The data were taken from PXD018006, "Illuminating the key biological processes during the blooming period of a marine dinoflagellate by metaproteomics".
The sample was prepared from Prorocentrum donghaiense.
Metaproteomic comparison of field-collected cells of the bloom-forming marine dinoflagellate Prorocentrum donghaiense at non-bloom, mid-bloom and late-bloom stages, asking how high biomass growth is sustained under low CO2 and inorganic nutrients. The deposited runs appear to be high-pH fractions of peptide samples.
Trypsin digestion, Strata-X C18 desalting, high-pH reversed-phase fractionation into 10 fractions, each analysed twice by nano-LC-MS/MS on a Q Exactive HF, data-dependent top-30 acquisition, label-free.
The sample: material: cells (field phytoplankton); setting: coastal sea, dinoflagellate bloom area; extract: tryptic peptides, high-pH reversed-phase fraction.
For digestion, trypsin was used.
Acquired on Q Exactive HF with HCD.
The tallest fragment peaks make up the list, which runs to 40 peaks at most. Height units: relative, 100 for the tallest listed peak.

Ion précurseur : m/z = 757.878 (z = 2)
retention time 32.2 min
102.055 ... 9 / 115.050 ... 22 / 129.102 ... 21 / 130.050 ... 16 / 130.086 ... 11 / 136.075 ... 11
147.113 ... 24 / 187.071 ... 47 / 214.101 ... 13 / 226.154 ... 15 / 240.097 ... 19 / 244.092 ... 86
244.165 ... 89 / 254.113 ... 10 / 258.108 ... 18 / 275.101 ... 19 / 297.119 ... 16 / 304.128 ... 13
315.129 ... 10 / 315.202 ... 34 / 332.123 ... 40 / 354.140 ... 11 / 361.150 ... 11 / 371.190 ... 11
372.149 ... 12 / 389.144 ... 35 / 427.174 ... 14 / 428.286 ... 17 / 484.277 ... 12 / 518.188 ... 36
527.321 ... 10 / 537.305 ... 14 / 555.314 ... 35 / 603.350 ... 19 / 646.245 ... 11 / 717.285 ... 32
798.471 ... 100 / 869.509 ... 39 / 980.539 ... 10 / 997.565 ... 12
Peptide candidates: {"[Gln->pyro-Glu]-QYGGEQAPSSVLAPK": "high, 99%"}
PTMs: cyclisation to pyroglutamate on the N-terminus | Formula: C67H103N17O23 | Calculated monoisotopic mass: 1513.7413 Da | Share of listed intensity explained: 89% | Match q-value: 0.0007 | Neutral mass: 1513.741 Da
Annotated peaks: 102.055: E immonium, 115.050: int. GG, 129.102: y1-H2O, 130.086: y1-NH3, 136.075: Y immonium, 147.113: y1, 187.071: int. GE, 226.154: y2-H2O, 240.097: int. EQ-H2O, 244.092: int. GGE, 244.165: y2, 258.108: int. EQ, 275.101: b2, 297.119: int. GEQ-H2O, 304.128: a3, 315.129: int. GEQ, 315.202: y3, 332.123: b3, 361.150: a4, 371.190: int. PSSV, 372.149: int. GGEQ, 389.144: b4, 428.286: y4, 484.277: int. PSSVL, 518.188: b5, 555.314: int. PSSVLA, 646.245: b6, 717.285: b7, 798.471: y8, 869.509: y9, 980.539: y10-NH3, 997.565: y10